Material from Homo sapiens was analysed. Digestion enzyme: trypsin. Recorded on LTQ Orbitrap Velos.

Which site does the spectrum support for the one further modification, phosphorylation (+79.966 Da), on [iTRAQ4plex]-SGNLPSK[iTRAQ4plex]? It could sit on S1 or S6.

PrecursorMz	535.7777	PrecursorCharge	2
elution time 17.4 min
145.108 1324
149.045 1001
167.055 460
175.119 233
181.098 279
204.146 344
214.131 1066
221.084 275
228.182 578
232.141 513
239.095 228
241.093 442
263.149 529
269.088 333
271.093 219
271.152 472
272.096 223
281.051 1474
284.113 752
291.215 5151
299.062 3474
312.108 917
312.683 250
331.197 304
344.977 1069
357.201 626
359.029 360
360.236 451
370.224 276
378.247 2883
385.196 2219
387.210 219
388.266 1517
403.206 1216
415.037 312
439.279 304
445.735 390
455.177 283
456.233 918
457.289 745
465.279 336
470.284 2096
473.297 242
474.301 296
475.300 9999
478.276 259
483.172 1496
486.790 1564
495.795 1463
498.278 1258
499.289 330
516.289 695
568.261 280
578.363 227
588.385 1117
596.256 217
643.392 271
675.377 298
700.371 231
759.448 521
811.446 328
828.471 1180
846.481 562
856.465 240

Assigned site S1: [iTRAQ4plex]-S[Phospho]GNLPSK[iTRAQ4plex]. The site that agrees with y2 at 378.247, y3 at 475.300 and b3 at 483.172 is S1 and not S6.

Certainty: 0.99
Peak labels:
whole tag	145.108
b2-98	271.152
a1	284.113
y1	291.215
b1	312.108
y2-18	360.236
y2	378.247
b3-98	385.196
a3	455.177
y3-18	457.289
y3	475.300
b3	483.172
precursor-98^2	486.790
b4-98	498.278
a4	568.261
y4	588.385
b4	596.256
y6	759.448